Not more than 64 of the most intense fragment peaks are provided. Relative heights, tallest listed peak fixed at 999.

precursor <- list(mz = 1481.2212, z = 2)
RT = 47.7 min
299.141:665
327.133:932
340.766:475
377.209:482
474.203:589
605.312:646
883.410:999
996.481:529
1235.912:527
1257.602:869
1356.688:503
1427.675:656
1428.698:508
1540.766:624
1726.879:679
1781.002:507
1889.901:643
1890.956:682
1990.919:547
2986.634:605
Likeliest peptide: YYFVGNNLTYADLAVFNLYDDIETK, 90%
Elemental formula: C139H197N29O43; Theoretical neutral mass: 2960.4120 Da; Cleavages seen: 11 of 24; Precursor neutral mass: 2960.428 Da; Order taken from the database: V4-T9, A11-D12, L13-A14, F16-N17, Y19-D20, D21-I22, E23-K25
Labelled peaks:
299.141  a2
327.133  b2
377.209  y3
474.203  b3
605.312  y5
883.410  y7
996.481  y8
1257.602  y10
1356.688  y11
1540.766  y13
1726.879  y15
1889.901  y16

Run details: Recorded for this sample: organism: Plasmodium falciparum; strain: NF54; extract: streptavidin pull-down of biotinylated proteins; method: nanoLC-MS/MS Orbitrap Exploris 480 DDA positive mode. The peptides result from digestion with trypsin. Fragmentation mode: HCD.